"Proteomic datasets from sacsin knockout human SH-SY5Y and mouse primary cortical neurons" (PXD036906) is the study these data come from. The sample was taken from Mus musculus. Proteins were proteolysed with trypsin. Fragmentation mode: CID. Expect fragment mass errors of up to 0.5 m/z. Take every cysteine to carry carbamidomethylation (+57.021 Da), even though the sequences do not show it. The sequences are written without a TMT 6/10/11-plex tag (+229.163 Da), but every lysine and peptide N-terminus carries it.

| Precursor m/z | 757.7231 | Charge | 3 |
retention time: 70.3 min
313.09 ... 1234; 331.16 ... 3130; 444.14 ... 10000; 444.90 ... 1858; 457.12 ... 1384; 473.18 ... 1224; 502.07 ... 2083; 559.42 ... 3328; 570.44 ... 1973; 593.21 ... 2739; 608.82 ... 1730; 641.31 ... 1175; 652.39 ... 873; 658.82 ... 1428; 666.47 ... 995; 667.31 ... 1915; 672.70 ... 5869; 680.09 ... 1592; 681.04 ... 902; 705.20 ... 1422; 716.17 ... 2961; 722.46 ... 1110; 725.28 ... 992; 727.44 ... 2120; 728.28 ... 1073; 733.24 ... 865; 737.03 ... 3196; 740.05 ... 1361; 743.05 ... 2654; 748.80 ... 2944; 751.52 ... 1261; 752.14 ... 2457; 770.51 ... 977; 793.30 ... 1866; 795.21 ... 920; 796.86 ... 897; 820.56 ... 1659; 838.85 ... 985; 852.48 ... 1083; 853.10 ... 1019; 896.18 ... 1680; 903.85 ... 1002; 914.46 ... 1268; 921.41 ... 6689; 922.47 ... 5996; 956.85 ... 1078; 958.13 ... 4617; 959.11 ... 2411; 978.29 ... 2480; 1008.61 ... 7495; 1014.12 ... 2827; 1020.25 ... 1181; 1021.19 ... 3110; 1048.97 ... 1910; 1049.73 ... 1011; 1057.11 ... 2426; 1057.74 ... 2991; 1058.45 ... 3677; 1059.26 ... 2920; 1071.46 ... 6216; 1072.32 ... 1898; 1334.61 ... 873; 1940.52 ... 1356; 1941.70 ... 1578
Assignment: SISYIQPNTVCFWDRR
Reliability: 0.90
Chemical formula: C99[13C]4H156N27[15N]O28S | Share of listed intensity explained: 15% | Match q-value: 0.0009 | Taxon: Mus musculus | Stretches of unproven order: I2-Y4, Q6-N8, T9-F12, W13-D14
Marked peaks:
313.09 ... 1234 [unassigned]; 331.16 ... 3130 [y_2]; 444.14 ... 10000 [unassigned]; 444.90 ... 1858 [unassigned]; 457.12 ... 1384 [unassigned]; 473.18 ... 1224 [unassigned]; 502.07 ... 2083 [unassigned]; 559.42 ... 3328 [unassigned]; 570.44 ... 1973 [y_8^2+]; 593.21 ... 2739 [unassigned]; 608.82 ... 1730 [unassigned]; 641.31 ... 1175 [unassigned]; 652.39 ... 873 [a_4 or y_15^3+]; 658.82 ... 1428 [unassigned]; 666.47 ... 995 [unassigned]; 667.31 ... 1915 [unassigned]; 672.70 ... 5869 [unassigned]; 680.09 ... 1592 [unassigned]; 681.04 ... 902 [unassigned]; 705.20 ... 1422 [unassigned]; 716.17 ... 2961 [unassigned]; 722.46 ... 1110 [unassigned]; 725.28 ... 992 [unassigned]; 727.44 ... 2120 [unassigned]; 728.28 ... 1073 [unassigned]; 733.24 ... 865 [unassigned]; 737.03 ... 3196 [unassigned]; 740.05 ... 1361 [y_11^2+]; 743.05 ... 2654 [unassigned]; 748.80 ... 2944 [unassigned]; 751.52 ... 1261 [unassigned]; 752.14 ... 2457 [unassigned]; 770.51 ... 977 [unassigned]; 793.30 ... 1866 [b_5]; 795.21 ... 920 [unassigned]; 796.86 ... 897 [y_12^2+]; 820.56 ... 1659 [b_12^2+]; 838.85 ... 985 [unassigned]; 852.48 ... 1083 [unassigned]; 853.10 ... 1019 [unassigned]; 896.18 ... 1680 [unassigned]; 903.85 ... 1002 [unassigned]; 914.46 ... 1268 [unassigned]; 921.41 ... 6689 [y_14^2+ or b_6]; 922.47 ... 5996 [unassigned]; 956.85 ... 1078 [unassigned]; 958.13 ... 4617 [unassigned]; 959.11 ... 2411 [unassigned]; 978.29 ... 2480 [y_15^2+]; 1008.61 ... 7495 [unassigned]; 1014.12 ... 2827 [unassigned]; 1020.25 ... 1181 [unassigned]; 1021.19 ... 3110 [unassigned]; 1048.97 ... 1910 [b_15^2+]; 1049.73 ... 1011 [unassigned]; 1057.11 ... 2426 [unassigned]; 1057.74 ... 2991 [unassigned]; 1058.45 ... 3677 [unassigned]; 1059.26 ... 2920 [unassigned]; 1071.46 ... 6216 [unassigned]; 1072.32 ... 1898 [unassigned]; 1334.61 ... 873 [unassigned]; 1940.52 ... 1356 [unassigned]; 1941.70 ... 1578 [unassigned]